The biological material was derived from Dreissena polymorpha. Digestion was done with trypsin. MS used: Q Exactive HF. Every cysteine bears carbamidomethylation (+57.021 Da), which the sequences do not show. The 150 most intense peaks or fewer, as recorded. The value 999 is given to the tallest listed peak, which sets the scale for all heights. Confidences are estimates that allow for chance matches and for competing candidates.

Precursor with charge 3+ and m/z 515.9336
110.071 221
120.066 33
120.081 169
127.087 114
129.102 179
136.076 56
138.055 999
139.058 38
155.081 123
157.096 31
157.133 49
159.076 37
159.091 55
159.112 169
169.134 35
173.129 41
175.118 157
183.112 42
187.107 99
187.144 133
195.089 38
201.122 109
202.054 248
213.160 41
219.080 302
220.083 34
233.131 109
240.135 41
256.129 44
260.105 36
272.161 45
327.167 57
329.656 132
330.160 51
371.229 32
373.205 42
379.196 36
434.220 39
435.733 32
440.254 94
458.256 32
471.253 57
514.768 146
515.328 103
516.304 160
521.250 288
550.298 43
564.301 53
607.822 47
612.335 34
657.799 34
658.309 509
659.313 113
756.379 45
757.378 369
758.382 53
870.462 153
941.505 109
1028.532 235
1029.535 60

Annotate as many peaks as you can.
y1 +R 175.118
y3 +VC 434.220
y4 +S 521.250
y5 +H 658.309
y5++ 329.656
y6 +V 757.378
y6++ 379.196
y7 +L 870.462
y7++ 435.733
y8 +A 941.505
y8++ 471.253
y9 +S 1028.532
y10++ +V 564.301
y11++ +S 607.822
b2 +AM[Oxidation] 219.080
b2-CH4SO 155.081
b7-CH4SO 612.335
SA internal 159.076
SV-CO internal 159.112
LS-CO internal 173.129
LS-H2O internal 183.112
SV internal 187.107
LS internal 201.122
LV internal 213.160
VC internal 260.105
SAL internal 272.161
VSAL internal 371.229
H immonium 110.071
b2 isotope 220.083
y5++ isotope 330.160
y5 isotope 659.313
y6 isotope 758.382
y9 isotope 1029.535

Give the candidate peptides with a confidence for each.
AM[Oxidation]LSVSALVHSVCR
Confidence: 0.99

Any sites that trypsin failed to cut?
No missed cleavages.